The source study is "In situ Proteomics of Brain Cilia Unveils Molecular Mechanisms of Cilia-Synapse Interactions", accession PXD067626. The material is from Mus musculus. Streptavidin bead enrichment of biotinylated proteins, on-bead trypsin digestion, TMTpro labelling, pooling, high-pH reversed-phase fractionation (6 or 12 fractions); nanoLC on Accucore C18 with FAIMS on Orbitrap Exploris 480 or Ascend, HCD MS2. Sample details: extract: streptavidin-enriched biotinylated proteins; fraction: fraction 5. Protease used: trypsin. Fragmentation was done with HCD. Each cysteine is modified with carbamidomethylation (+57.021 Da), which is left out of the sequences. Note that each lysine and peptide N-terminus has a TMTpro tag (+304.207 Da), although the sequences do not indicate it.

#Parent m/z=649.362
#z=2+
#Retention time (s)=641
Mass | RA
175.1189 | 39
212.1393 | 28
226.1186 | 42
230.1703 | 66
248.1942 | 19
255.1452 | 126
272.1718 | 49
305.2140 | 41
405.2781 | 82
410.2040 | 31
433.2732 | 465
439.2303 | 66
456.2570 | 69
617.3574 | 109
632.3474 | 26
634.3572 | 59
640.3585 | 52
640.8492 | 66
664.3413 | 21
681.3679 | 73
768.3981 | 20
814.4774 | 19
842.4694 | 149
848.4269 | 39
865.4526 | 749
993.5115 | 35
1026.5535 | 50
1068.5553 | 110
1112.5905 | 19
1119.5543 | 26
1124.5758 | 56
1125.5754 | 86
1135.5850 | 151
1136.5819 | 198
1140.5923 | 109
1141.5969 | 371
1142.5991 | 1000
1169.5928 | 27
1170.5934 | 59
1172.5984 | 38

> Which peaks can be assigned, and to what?
175.12 y1; 226.12 internal PQ; 255.15 y2-17; 272.17 y2; 305.21 tag ion; 405.28 a1; 410.20 internal PSPQ; 433.27 b1; 439.23 y4-17; 456.26 y4; 617.36 b3; 640.36 precursor-18^2; 640.85 precursor-17^2; 664.34 y6-17; 681.37 y6; 768.40 y7; 814.48 a5; 842.47 b5; 848.43 y8-17; 865.45 y8; 1026.55 b7

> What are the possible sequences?
* QPSPQPSPR, 0.99

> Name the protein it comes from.
Serine/arginine repetitive matrix protein 2 (Srrm2, Q8BTI8), residues 2654 to 2662.

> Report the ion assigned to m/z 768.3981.
The peak at m/z 768.3981 is assigned to y7, which represents the last 7 residues (SPQPSPR), charge 1+.

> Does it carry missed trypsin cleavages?
None present.